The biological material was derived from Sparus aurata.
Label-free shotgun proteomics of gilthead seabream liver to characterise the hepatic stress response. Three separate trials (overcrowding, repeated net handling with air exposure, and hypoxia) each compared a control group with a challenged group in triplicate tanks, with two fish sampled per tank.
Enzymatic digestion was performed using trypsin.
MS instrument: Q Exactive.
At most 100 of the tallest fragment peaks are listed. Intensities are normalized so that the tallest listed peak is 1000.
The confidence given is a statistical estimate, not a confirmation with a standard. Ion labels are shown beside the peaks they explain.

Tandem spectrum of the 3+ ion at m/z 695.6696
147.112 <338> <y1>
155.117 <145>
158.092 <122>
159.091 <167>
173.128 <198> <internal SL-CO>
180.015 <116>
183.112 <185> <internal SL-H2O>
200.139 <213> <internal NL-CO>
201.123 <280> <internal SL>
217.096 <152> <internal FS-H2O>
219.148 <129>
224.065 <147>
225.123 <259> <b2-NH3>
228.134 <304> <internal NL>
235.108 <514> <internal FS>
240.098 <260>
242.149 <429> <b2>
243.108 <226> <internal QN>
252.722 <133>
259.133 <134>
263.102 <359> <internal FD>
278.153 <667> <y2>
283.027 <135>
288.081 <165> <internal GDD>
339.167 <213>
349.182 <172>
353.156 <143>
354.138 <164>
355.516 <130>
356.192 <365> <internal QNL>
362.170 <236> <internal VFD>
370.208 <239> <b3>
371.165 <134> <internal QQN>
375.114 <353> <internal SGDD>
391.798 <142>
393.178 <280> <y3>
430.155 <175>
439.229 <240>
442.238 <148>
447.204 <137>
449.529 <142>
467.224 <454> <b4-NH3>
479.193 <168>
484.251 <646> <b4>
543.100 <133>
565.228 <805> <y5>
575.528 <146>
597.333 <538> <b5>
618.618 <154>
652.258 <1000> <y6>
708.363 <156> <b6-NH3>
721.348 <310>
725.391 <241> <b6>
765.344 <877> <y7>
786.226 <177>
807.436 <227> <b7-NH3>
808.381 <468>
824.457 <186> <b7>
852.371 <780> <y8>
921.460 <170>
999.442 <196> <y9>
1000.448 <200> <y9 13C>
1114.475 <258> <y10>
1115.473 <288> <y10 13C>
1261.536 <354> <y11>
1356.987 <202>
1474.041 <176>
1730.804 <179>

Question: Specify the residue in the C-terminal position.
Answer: Lysine, symbol K.

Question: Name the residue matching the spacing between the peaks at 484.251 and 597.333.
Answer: The difference is 113.082, which corresponds to leucine or isoleucine (L/I), residue mass 113.084.

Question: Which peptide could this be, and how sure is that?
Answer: IQQNLQVFDFSLSGDDMK - confident, 99%

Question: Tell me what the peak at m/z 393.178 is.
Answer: Ion: y3. m/z: 393.178. Corresponds to the last 3 residues (DMK), charge 1+.